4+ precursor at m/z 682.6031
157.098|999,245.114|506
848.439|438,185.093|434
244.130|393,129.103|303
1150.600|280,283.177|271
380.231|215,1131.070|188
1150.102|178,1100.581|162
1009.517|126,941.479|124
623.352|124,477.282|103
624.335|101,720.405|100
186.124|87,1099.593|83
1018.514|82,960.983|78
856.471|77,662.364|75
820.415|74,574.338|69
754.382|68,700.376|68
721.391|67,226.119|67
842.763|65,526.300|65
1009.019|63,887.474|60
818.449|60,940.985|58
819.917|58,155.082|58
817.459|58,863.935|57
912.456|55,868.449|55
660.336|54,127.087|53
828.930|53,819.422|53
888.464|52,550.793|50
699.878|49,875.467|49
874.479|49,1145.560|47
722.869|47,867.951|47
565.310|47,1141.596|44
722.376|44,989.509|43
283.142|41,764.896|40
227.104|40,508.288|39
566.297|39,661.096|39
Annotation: 127.087 (int PG-CO); 155.082 (int PG); 157.098 (a2); 185.093 (b2); 186.124 (int GK); 226.119 (y2-H2O); 227.104 (y2-NH3); 244.130 (y2); 283.142 (int PQG); 283.177 (int PGK); 380.231 (int PPGK); 477.282 (int PPGKP); 508.288 (int PGKPQ); 526.300 (y5); 550.793 (y11 2+); 565.310 (int PGKPQG); 574.338 (int PPPPGK); 623.352 (y6); 660.336 (y19 3+); 700.376 (y14 2+); 720.405 (y7); 754.382 (y22 3+); 764.896 (y15 2+); 817.459 (y8); 819.917 (y16-H2O 2+); 820.415 (y16-NH3 2+); 828.930 (y16 2+); 848.439 (y25 3+); 874.479 (y9); 941.479 (y18 2+); 1009.517 (y20-H2O 2+); 1018.514 (y20 2+); 1100.581 (y11); 1131.070 (y22 2+)
Top hit: SPPGKPQGPPQQEGNKPQ(+0.98)GPPPPGKPQ
Conf.: 85%
Could also be: SPPGKPQGPPQQEGN(+0.98)KPQGPPPPGKPQ, probability 10%
Localization is not certain.
Modifications: deamidation on Q18; Elemental formula: C120H187N35O38; Error: +2.1 ppm; Intensity explained: 64%; Protein: Basic salivary proline-rich protein 4 (PRB4, P10163); Organism: Homo sapiens; Order not fixed by the main ion series: S1-P2, P3-K5, P6-Q7, P10-Q11, G14-K16, P17-Q18, P23-K25, P26-Q27

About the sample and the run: Sample origin: Homo sapiens. Recorded for this sample: material: stimulated saliva; extract: LysC and trypsin digest; method: nano-LC C18 reversed phase, Q Exactive HF, top12 DDA HCD. The spectra were recorded with HCD fragmentation.